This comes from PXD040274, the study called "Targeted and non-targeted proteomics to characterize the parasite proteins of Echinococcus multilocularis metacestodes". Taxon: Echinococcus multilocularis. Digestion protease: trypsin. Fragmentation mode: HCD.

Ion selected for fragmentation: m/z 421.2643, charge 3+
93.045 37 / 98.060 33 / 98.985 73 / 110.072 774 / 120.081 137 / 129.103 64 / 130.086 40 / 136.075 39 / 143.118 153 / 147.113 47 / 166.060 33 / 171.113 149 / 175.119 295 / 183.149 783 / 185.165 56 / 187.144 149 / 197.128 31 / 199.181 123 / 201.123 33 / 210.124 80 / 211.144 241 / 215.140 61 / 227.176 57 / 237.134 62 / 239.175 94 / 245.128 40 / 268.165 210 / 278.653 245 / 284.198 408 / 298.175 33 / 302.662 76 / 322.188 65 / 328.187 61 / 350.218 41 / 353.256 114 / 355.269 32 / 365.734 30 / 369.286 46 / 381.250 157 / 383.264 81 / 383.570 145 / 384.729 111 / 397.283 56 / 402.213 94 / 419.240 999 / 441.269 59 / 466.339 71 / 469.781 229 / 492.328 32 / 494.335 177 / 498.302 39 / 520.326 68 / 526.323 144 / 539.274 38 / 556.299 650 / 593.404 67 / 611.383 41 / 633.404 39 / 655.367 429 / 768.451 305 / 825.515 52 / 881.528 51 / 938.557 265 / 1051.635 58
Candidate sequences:
1. LPLGLLVHPFR (near certain, 99%)
Mods: none; Mass error: +0.3 ppm; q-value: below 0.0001; Protein: Protein transport protein Sec24B (EmuJ_000818400, A0A068Y7W0); Position in protein: 445-455; Stretches of unproven order: none
Peak labels: 175.119 -> y1, 322.188 -> y2, 419.240 -> y3, 210.124 -> y3++, 556.299 -> y4, 278.653 -> y4++, 655.367 -> y5, 328.187 -> y5++, 768.451 -> y6, 384.729 -> y6++, 881.528 -> y7, 441.269 -> y7++, 938.557 -> y8, 469.781 -> y8++, 1051.635 -> y9, 526.323 -> y9++, 383.570 -> y10+++, 211.144 -> b2, 381.250 -> b4, 494.335 -> b5, 402.213 -> y3-NH3, 539.274 -> y4-NH3, 183.149 -> a2, 353.256 -> a4, 466.339 -> a5, 143.118 -> int LG-CO, 171.113 -> int LG, 199.181 -> int LL-CO, 227.176 -> int LL, 237.134 -> int VH, 245.128 -> int PF, 268.165 -> int PLG, 284.198 -> int LGL, 350.218 -> int LVH, 383.264 -> int GLLV, 397.283 -> int LGLL, 593.404 -> int PLGLLV, 110.072 -> imm H, 120.081 -> imm F